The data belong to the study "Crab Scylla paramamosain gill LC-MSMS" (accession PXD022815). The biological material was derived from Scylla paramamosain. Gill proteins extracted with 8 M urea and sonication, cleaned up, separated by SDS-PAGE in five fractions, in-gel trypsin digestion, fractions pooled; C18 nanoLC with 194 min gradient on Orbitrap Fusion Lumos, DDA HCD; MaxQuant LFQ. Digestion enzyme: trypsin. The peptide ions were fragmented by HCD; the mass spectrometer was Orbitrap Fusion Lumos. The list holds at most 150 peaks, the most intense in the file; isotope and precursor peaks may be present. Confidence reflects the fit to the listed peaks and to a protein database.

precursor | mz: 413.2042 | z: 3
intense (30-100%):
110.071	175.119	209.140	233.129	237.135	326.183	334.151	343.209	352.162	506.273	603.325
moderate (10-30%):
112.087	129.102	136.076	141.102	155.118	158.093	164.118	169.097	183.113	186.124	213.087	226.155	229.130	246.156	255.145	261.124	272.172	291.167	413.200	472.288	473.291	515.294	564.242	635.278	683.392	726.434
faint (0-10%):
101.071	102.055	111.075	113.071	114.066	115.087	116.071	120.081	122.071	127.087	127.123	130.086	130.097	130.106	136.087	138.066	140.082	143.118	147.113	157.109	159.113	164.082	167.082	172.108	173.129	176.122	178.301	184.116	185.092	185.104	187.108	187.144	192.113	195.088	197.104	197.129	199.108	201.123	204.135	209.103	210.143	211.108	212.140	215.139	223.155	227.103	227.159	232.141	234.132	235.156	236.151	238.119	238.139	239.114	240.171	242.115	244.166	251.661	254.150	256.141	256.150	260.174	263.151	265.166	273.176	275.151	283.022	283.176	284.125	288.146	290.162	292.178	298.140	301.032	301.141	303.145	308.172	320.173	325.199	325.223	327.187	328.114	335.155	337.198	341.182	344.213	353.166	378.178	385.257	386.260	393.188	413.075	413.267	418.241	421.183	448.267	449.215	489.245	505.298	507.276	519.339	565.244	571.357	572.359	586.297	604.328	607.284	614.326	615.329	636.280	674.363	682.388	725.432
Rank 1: HVDPDAPYPAR, near certain, 99%
PTMs: none
Monoisotopic mass: 1236.5887 Da
Matched intensity: 60%
Bond coverage: 9 of 10
Protein match: Gelsolin-like domain-containing protein (O3P69_013724, A0AAW0SQ84)
Position in protein: 173-183
Neutral mass: 1236.591 Da
What each peak is: 175.119 y1 +R, 246.156 y2 +A, 343.209 y3 +P, 172.108 y3^2+, 506.273 y4 +Y, 603.325 y5 +P, 674.363 y6 +A, 237.135 b2 +HV, 352.162 b3 +D, 449.215 b4 +P, 564.242 b5 +D, 635.278 b6 +A, 157.109 y1-18, 158.093 y1-17, 229.130 y2-17, 325.199 y3-18, 326.183 y3-17, 489.245 y4-17, 586.297 y5-17, 334.151 b3-18, 209.140 a2, 607.284 a6, 141.102 int. AP-28, 169.097 int. AP, 185.092 int. DP-28, 213.087 int. DP, 233.129 int. PY-28, 261.124 int. PY, 284.125 int. PDA, 328.114 int. DPD, 110.071 Imm-H, 112.087 Imm-R-17, 136.076 Imm-Y, 111.075 Imm-H isotope, 176.122 y1 isotope, 210.143 a2 isotope, 234.132 int. PY-28 isotope, 238.139 b2 isotope, 327.187 y3-17 isotope, 335.155 b3-18 isotope, 344.213 y3 isotope, 353.166 b3 isotope, 507.276 y4 isotope, 565.244 b5 isotope, 604.328 y5 isotope, 636.280 b6 isotope